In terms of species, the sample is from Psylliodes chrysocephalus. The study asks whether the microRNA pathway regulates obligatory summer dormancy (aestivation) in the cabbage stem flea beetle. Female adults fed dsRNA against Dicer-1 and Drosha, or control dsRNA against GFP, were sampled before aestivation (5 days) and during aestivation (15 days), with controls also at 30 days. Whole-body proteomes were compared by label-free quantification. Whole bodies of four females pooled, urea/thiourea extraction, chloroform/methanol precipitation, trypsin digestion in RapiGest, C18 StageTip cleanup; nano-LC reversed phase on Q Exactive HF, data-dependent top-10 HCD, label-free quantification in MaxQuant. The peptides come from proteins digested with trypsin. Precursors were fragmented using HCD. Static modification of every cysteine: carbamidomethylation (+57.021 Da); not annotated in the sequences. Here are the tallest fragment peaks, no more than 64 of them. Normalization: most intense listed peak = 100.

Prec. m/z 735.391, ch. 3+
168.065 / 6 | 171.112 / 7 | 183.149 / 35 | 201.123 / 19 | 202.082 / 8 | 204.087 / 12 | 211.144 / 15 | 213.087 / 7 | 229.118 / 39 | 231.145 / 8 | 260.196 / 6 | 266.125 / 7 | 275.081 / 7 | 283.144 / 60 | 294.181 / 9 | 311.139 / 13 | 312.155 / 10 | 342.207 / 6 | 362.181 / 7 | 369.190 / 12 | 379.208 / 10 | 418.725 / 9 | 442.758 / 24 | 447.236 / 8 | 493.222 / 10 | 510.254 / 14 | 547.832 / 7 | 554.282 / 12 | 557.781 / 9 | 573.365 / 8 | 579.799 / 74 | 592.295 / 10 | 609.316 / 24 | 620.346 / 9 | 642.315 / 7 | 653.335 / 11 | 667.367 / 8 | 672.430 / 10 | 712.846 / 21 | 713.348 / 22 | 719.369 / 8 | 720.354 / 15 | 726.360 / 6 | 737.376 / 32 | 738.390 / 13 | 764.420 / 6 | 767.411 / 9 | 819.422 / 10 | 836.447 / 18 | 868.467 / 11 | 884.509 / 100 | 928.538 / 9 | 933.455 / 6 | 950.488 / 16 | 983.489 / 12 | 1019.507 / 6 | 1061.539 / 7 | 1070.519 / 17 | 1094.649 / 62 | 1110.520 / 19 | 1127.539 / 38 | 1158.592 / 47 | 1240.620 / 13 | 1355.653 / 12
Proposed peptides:
1. QHLMVQVGGCPLPDVLELAK 99%
Mods: only the fixed ones | Theoretical neutral mass: 2203.1493 Da | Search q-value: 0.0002 | Source protein: N-acetylneuraminate lyase (PSYICH_LOCUS7811, A0A9P0CSU4) | Residues: 76-95 | Measured neutral mass: 2203.151 Da
Identified fragments:
168.065 / 6 "?" | 171.112 / 7 "?" | 183.149 / 35 "internal PL-28" | 201.123 / 19 "y(2)-17" | 202.082 / 8 "?" | 204.087 / 12 "?" | 211.144 / 15 "internal PL" | 213.087 / 7 "internal PD" | 229.118 / 39 "?" | 231.145 / 8 "?" | 260.196 / 6 "?" | 266.125 / 7 "b(2)" | 275.081 / 7 "internal GGC" | 283.144 / 60 "?" | 294.181 / 9 "?" | 311.139 / 13 "?" | 312.155 / 10 "internal PDV" | 342.207 / 6 "?" | 362.181 / 7 "b(3)-17" | 369.190 / 12 "b(6)^2" | 379.208 / 10 "b(3)" | 418.725 / 9 "b(7)^2" | 442.758 / 24 "y(8)^2" | 447.236 / 8 "b(8)^2" | 493.222 / 10 "b(4)-17" | 510.254 / 14 "b(4)" | 547.832 / 7 "y(10)^2" | 554.282 / 12 "internal PDVLE" | 557.781 / 9 "?" | 573.365 / 8 "y(5)" | 579.799 / 74 "?" | 592.295 / 10 "b(5)-17" | 609.316 / 24 "b(5)" | 620.346 / 9 "?" | 642.315 / 7 "?" | 653.335 / 11 "?" | 667.367 / 8 "internal PDVLEL" | 672.430 / 10 "y(6)" | 712.846 / 21 "?" | 713.348 / 22 "?" | 719.369 / 8 "b(6)-18" | 720.354 / 15 "b(6)-17" | 726.360 / 6 "?" | 737.376 / 32 "b(6)" | 738.390 / 13 "?" | 764.420 / 6 "?" | 767.411 / 9 "?" | 819.422 / 10 "b(7)-17" | 836.447 / 18 "b(7)" | 868.467 / 11 "?" | 884.509 / 100 "y(8)" | 928.538 / 9 "?" | 933.455 / 6 "b(9)-17" | 950.488 / 16 "b(9)" | 983.489 / 12 "?" | 1019.507 / 6 "?" | 1061.539 / 7 "?" | 1070.519 / 17 "?" | 1094.649 / 62 "y(10)" | 1110.520 / 19 "b(10)" | 1127.539 / 38 "?" | 1158.592 / 47 "?" | 1240.620 / 13 "?" | 1355.653 / 12 "?"